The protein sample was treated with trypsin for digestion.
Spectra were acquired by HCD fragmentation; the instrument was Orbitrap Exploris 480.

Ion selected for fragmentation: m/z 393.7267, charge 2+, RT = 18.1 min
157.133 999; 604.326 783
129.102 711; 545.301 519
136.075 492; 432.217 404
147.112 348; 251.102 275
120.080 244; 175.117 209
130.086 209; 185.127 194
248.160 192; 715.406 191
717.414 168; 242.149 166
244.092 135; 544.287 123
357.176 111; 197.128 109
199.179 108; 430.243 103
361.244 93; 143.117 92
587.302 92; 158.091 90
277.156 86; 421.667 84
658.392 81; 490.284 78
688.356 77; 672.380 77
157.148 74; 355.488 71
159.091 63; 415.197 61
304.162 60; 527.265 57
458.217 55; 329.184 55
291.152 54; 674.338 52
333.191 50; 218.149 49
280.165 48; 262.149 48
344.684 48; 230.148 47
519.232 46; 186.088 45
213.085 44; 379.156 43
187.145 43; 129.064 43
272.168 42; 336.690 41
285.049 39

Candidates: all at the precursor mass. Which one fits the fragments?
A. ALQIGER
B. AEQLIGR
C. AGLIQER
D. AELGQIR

The answer is C, AGLIQER.

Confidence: almost certain
Ions assigned: 545.301 [y4+] | 432.217 [y3+] | 175.117 [y1+] | 715.406 [y6+] | 242.149 [b3+] | 158.091 [y1-NH3+] | 658.392 [y5+] | 415.197 [y3-NH3+] | 304.162 [y2+] | 129.064 [b2+]